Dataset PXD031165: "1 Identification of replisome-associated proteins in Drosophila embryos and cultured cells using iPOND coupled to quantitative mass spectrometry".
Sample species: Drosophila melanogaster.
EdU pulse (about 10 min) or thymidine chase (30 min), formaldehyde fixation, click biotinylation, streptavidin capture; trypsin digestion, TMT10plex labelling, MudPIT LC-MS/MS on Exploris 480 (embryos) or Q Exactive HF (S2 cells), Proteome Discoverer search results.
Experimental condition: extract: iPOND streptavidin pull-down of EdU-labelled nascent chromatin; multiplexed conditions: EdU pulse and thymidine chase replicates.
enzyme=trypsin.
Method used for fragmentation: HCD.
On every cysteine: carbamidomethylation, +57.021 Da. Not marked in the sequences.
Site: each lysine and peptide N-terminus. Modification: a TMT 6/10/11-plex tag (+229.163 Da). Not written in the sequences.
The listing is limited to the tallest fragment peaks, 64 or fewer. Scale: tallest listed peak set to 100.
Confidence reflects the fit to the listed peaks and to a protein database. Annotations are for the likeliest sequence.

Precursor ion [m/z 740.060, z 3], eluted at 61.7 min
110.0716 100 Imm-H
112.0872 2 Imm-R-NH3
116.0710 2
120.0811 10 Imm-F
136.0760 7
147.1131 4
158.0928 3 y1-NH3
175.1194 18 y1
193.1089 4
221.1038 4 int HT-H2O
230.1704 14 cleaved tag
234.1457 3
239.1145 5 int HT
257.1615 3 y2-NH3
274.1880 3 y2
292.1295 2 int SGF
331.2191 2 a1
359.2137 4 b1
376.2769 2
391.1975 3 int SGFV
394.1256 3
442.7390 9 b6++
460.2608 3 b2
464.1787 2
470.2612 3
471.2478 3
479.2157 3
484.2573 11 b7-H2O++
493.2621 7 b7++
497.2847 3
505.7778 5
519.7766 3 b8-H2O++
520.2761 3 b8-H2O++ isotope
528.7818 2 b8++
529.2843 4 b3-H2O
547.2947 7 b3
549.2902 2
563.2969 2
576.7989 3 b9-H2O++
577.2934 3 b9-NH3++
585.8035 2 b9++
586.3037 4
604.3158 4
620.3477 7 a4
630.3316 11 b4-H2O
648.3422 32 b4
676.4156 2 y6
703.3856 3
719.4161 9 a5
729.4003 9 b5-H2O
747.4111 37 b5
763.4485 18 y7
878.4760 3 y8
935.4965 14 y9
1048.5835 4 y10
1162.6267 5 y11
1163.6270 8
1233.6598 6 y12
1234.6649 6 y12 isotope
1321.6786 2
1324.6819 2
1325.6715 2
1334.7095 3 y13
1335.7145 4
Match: ETSTVHTANIGDSGFVVVR
Confidence: 0.99
PTMs: only the fixed ones
Molecular formula: C93[13C]4H157N26[15N]O32
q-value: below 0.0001
From protein: Protein phosphatase (Dmel\CG12091, Q9W0E2)
Residues: 166-184
Observed mass: 2217.158 Da
Stretches of unproven order: G14-V17